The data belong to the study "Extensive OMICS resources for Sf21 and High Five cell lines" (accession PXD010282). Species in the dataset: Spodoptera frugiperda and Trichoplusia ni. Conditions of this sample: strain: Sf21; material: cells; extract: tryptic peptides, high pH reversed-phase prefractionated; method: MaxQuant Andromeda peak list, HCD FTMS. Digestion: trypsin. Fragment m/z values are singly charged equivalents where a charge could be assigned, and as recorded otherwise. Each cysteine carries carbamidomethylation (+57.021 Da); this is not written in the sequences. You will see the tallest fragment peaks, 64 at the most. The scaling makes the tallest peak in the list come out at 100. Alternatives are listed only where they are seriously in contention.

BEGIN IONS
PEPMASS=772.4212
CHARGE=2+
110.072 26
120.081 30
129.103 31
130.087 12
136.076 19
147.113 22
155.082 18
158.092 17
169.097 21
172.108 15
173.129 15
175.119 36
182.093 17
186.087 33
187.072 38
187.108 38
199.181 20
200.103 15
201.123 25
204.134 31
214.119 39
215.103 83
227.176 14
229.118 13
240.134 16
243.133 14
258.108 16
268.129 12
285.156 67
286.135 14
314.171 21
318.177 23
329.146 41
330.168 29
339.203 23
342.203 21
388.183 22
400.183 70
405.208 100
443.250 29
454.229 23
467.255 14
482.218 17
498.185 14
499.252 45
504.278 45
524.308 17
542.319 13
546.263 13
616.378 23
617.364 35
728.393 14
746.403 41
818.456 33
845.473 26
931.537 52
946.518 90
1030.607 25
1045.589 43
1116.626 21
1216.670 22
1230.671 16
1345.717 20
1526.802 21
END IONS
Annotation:
- y1 +K, 147.11
- y2 +G, 204.13
- y3 +N, 318.18
- y4 +S, 405.21
- y5 +V, 504.28
- y6 +L, 617.36
- y7 +E, 746.40
- y8 +V, 845.47
- y9 +T, 946.52
- y10 +V, 1045.59
- y11 +A, 1116.63
- y12 +N, 1230.67
- b2 +VD, 215.10
- b3 +V, 314.17
- b5 +NA, 499.25
- y1-H2O, 129.10
- y1-NH3, 130.09
- y4-NH3, 388.18
- y7-H2O, 728.39
- a2, 187.11
- internal NA-CO, 158.09
- internal VT-CO, 173.13
- internal NA, 186.09
- internal VT, 201.12
- internal VN, 214.12
- internal VE, 229.12
- internal EL, 243.13
- internal VNA, 285.16
- internal DVN, 329.15
- internal TVE, 330.17
- internal VEL, 342.20
- internal DVNA, 400.18
- internal TVEL, 443.25
Peptide call: VDVNAVTVELVSNGK (very high, 99%)
Mods: none; Monoisotopic mass: 1542.8253 Da; Bonds covered: 13 of 14; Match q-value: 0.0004; Neutral mass: 1542.828 Da; Order taken from the database: V1-D2